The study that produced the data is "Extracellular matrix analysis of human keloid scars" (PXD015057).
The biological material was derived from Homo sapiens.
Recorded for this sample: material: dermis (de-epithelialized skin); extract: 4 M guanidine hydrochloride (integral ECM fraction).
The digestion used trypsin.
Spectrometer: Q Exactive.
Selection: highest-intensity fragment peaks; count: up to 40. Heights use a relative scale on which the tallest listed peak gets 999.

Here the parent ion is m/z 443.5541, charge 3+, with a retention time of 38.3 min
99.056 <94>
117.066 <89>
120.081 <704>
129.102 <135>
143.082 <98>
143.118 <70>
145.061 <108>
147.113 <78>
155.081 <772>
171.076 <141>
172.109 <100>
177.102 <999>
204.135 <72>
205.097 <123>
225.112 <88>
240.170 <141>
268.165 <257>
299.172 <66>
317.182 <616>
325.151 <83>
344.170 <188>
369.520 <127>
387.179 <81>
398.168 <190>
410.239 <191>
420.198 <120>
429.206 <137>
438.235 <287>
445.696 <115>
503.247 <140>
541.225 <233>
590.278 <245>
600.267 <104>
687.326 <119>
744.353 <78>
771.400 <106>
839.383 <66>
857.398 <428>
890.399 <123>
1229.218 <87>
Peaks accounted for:
147.113 y1 +K
204.135 y2 +G
317.182 y3 +P[+15.9949]
503.247 y5 +GE
590.278 y6 +S
687.326 y7 +P
344.170 y7++
744.353 y8 +G
857.398 y9 +P[+15.9949]
429.206 y9++
205.097 b2 +GF
129.102 y1-H2O
299.172 y3-H2O
839.383 y9-H2O
420.198 y9-H2O++
177.102 a2
117.066 SG-CO internal
143.082 P[+15.9949]G-CO internal
145.061 SG internal
155.081 PG internal
171.076 P[+15.9949]G internal
268.165 PGL internal
438.235 PGLP[+15.9949]G internal
541.225 P[+15.9949]GPSGE internal
120.081 imm. F
Peptide: GFPGLP[+15.9949]GPSGEP[+15.9949]GK
Confidence in the match: 0.90
PTMs: oxidation on P6 and oxidation on P12 | Formula: C59H89N15O20 | Precursor error: -0.3 ppm | Intensity explained: 79% | Bonds covered: 9 of 13 | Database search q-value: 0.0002 | Precursor neutral mass: 1327.640 Da